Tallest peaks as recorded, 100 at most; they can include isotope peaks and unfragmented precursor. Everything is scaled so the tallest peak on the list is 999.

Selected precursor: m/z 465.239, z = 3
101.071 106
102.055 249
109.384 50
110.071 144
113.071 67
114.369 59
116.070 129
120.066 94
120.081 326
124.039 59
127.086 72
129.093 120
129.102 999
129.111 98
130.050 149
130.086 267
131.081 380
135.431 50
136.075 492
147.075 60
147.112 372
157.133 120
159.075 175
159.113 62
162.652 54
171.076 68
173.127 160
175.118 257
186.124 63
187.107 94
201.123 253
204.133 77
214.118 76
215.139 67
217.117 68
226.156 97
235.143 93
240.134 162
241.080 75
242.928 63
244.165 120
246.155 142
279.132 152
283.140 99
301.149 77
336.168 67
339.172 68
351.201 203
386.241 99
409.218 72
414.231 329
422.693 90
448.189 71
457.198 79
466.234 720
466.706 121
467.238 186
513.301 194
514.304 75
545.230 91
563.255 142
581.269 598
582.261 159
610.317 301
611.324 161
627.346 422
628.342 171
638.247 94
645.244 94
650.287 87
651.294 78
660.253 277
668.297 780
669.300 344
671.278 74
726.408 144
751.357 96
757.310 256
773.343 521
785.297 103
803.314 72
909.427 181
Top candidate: KGDIVNVSDGYAR [0.99]
Modifications: none
Calculated monoisotopic mass: 1392.6997 Da
Bonds covered: 10 of 12
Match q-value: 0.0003
Species: Blautia producta
Order not fixed by the main ion series: K1-G2, D9-G10
Ion assignments:
- 136.075: Imm-Y
- 175.118: y1
- 186.124: b2
- 246.155: y2
- 283.140: b3-H2O
- 301.149: b3
- 386.241: a4
- 409.218: y3
- 414.231: b4
- 513.301: b5
- 514.304: b5+i
- 563.255: y5-H2O
- 581.269: y5
- 610.317: b6-NH3
- 611.324: b6-NH3+i
- 627.346: b6
- 650.287: y6-H2O
- 668.297: y6
- 669.300: y6+i
- 726.408: b7

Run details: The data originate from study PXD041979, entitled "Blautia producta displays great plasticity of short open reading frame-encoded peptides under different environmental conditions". This one is from Blautia producta ATCC 27340 = DSM 2950. Sample conditions: strain: DSM 2950; genome: CP039126; material: cells; time: exponential phase; medium: YCFA; extract: low-molecular-weight fraction, basic depletion (ACN/TEAB). The digestion used trypsin. The fragments were produced by HCD.